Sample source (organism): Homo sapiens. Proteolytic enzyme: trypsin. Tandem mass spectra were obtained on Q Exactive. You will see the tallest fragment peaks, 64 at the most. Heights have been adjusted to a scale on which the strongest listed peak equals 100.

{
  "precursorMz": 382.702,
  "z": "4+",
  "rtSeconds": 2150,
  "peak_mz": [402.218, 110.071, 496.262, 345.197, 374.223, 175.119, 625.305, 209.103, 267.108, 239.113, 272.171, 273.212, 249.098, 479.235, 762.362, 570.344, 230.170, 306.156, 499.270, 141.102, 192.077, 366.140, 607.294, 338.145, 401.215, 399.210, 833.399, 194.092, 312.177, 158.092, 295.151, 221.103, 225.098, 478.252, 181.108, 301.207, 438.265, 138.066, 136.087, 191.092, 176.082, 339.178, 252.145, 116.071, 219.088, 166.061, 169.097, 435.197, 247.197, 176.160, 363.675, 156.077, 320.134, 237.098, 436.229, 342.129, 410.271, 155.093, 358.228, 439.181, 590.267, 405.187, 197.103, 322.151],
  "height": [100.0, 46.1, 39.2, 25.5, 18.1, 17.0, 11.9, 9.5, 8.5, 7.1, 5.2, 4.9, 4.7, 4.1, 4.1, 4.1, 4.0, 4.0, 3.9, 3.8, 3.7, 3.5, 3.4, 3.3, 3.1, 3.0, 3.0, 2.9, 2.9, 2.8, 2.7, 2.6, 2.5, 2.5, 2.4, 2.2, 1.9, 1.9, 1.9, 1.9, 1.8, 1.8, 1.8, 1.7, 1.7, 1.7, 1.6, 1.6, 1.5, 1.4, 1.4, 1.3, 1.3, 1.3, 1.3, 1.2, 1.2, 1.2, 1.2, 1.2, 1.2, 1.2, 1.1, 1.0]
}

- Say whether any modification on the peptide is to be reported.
  Yes, it is modified: a TMT 6/10/11-plex tag on the N-terminus.

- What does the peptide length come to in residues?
  12 amino acid residues.

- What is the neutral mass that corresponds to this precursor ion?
  Taking the proton mass 1.00728 off the m/z and then multiplying by 4 gives 1526.779 Da.

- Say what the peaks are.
  imm(H) (110.071), internal-PA-CO (141.102), y1-NH3 (158.092), internal-PA (169.097), y1 (175.119), internal-AH-CO (181.108), internal-SH-CO (197.103), internal-AH (209.103), internal-SH (225.098), intact tag (230.170), internal-HE-CO (239.113), internal-HE-H2O (249.098), internal-HE (267.108), y2-NH3 (295.151), internal-PAH (306.156), y2 (312.177), internal-AHE-H2O (320.134), internal-PSH (322.151), internal-AHE (338.145), b1 (345.197), a2 (374.223), y3 (399.210), b2 (402.218), internal-PAHE (435.197), y4-H2O (478.252), y4-NH3 (479.235), y4 (496.262), b3 (499.270), y5-H2O (607.294), y5 (625.305), y6 (762.362), y7 (833.399)

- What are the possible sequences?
  [TMT6plex]-DGPVPAHEPSHR
Estimated probability: 99%

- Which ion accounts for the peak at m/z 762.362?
  The ion y6 gives the peak at m/z 762.362; it corresponds to the last 6 residues (HEPSHR), charge 1+.

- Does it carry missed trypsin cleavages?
  No site was missed.

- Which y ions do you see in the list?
  y1, y2, y3, y4, y5, y6 and y7.